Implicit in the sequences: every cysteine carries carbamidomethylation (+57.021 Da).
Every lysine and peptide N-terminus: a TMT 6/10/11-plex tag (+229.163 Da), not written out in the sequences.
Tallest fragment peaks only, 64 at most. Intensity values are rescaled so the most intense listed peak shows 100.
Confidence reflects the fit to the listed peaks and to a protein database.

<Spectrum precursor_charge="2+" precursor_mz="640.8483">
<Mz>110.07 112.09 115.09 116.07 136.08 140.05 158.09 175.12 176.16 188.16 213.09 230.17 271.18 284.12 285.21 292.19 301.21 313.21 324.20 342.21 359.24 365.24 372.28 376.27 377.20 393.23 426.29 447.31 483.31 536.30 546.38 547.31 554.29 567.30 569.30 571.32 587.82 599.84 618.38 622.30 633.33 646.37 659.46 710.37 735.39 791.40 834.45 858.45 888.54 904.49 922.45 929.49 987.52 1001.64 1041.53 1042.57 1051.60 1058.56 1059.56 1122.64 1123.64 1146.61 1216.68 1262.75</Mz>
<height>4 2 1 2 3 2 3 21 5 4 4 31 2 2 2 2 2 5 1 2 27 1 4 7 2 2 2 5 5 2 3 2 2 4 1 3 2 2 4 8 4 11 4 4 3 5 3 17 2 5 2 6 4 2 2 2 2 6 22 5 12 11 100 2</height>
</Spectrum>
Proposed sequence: M[Oxidation]LGYPDAIR
Confidence: firm, 99%
PTMs: oxidation on M1 | Matched intensity: 37% | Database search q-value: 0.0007 | From protein: SRCR domain-containing protein (NEMVEDRAFT_v1g149922, A7T8A2) | Location: 43-51 | Neutral mass: 1279.682 Da
Peaks accounted for:
175.12	y1+
359.24	y3+
571.32	y5+
791.40	y7+
904.49	y8+
377.20	b1+
547.31	b3+
710.37	b4+
922.45	b6+
158.09	y1-NH3+
271.18	y2-NH3+
342.21	y3-NH3+
554.29	y5-NH3+
426.29	b2-CH4SO+
483.31	b3-CH4SO+
646.37	b4-CH4SO+
858.45	b6-CH4SO+
929.49	b7-CH4SO+
1042.57	b8-CH4SO+
112.09	imm. R-NH3
136.08	imm. Y
230.17	tag ion

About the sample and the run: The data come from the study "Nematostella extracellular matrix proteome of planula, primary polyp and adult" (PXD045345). The biological material was derived from Nematostella vectensis. enzyme=trypsin. What were the spectra measured on? Q Exactive.